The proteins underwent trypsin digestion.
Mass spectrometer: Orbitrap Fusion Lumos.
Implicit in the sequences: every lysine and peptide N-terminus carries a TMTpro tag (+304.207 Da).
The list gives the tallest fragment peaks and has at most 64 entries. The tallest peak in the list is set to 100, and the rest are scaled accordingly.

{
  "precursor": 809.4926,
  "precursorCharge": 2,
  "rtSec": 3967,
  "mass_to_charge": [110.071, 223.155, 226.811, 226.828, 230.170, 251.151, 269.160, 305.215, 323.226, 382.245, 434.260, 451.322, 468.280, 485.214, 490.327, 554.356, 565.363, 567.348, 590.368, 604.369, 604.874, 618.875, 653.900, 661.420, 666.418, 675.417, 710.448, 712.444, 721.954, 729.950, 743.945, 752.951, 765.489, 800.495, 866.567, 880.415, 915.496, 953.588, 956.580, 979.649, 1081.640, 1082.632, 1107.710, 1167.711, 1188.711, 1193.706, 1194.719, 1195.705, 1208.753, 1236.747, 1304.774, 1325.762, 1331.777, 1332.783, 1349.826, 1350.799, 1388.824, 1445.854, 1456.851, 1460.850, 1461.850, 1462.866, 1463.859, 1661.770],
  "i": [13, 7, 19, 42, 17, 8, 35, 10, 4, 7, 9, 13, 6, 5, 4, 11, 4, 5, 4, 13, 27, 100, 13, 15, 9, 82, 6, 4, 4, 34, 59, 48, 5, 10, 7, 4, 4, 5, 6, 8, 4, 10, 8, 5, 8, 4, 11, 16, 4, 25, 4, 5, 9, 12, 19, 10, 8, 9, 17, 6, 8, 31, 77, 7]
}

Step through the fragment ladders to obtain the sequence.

Precursor at m/z 809.4926 and 2+, hence neutral mass 1616.971 Da.

b ladder, read from the N-terminal end, beginning with a proton (1.007):
b1 434.260: +433.253 = E with the terminal +304.21
b2 866.567: +432.307 = K(+304.21)
b3 979.649: +113.082 = L/I
b4 1107.710: +128.061 = Q
b5 1236.747: +129.037 = E
b6 1349.826: +113.079 = L/I
Beyond the last b ion, up to the whole peptide (MH+, less water): 250.14 = a gap consistent with H + L/I

Result: EKLQEL<250.14>, incomplete where a mass is shown. L is written for L/I.

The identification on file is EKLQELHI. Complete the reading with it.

250.14: HI, 250.143 by calculation
The whole peptide comes to 1616.975 Da, against 1616.971 measured.

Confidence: very strong
Interpreted peaks:
m/z 269.160: y2
m/z 382.245: y3
m/z 434.260: b1
m/z 866.567: b2
m/z 979.649: b3
m/z 1107.710: b4
m/z 554.356: b4++
m/z 1236.747: b5
m/z 618.875: b5++
m/z 1349.826: b6
m/z 675.417: b6++
m/z 743.945: b7++
m/z 251.151: y2-H2O
m/z 1167.711: y7-NH3
m/z 1332.783: b6-NH3
m/z 666.418: b6-H2O++
m/z 1208.753: a5
m/z 800.495: precursor-H2O++
m/z 110.071: imm(H)
m/z 305.215: tag ion